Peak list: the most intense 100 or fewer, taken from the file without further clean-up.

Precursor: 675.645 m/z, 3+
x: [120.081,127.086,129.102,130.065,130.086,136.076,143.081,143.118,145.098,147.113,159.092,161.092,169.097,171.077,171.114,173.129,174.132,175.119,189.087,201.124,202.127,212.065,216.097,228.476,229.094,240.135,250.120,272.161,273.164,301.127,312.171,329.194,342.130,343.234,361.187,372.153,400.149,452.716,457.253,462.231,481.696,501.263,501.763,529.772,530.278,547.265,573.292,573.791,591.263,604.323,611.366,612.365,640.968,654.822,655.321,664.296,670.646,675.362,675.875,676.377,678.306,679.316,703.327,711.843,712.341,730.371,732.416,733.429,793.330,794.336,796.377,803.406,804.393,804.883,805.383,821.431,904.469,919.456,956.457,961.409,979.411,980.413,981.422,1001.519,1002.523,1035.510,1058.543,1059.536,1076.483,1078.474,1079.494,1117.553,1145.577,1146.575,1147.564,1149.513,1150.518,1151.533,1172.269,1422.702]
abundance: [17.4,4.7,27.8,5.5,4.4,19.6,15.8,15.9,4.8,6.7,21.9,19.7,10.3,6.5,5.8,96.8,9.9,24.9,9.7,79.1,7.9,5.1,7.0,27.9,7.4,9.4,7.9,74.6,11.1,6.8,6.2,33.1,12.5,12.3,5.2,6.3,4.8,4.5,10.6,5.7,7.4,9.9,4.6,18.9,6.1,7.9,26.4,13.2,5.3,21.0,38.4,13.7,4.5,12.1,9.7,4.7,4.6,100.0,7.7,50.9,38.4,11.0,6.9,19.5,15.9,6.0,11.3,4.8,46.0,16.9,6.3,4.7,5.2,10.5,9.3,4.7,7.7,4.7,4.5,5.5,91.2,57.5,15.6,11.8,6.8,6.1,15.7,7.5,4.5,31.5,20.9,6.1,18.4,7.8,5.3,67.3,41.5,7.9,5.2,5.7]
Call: STNNWNYSGPGDKFQPGR
Assignment confidence: 0.99
Mods: none
Matched intensity: 26%
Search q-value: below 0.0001
From protein: Zinc finger protein 106 (ZNF106, Q9H2Y7)
Species: Homo sapiens
Precursor neutral mass: 2023.913 Da
Order taken from the database: S1-T2, G11-D12, P16-G17
Identified fragments: 120.081 [imm(F)]; 136.076 [imm(Y)]; 159.092 [imm(W)]; 161.092 [a2]; 171.077 [b2-H2O]; 175.119 [y1]; 189.087 [b2]; 329.194 [y3]; 400.149 [b4-NH3]; 457.253 [y4]; 501.263 [y9++]; 501.763 [y9++ 13C]; 529.772 [y10++]; 530.278 [y10++ 13C]; 573.292 [y11++]; 573.791 [y11++ 13C]; 604.323 [y5]; 654.822 [y12++]; 655.321 [y12++ 13C]; 703.327 [y13-NH3++]; 711.843 [y13++]; 712.341 [y13++ 13C]; 732.416 [y6]; 796.377 [y14-NH3++]; 804.883 [y14++]; 805.383 [y14++ 13C]; 904.469 [y8]; 1001.519 [y9]; 1002.523 [y9 13C]; 1058.543 [y10]; 1145.577 [y11]; 1146.575 [y11 13C]

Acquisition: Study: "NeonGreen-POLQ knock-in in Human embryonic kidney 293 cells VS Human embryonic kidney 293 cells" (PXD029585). Organism(s): Homo sapiens. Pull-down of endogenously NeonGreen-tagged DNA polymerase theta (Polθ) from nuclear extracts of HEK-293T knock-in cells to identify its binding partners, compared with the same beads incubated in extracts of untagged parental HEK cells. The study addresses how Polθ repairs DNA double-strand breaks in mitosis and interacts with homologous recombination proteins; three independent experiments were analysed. The sample: strain: HEK-293T; material: nuclear extract; extract: mNeonGreen-Trap immunoprecipitation. Digestion of the proteins employed trypsin. Mass spectrometer Orbitrap Exploris 480, fragmentation HCD.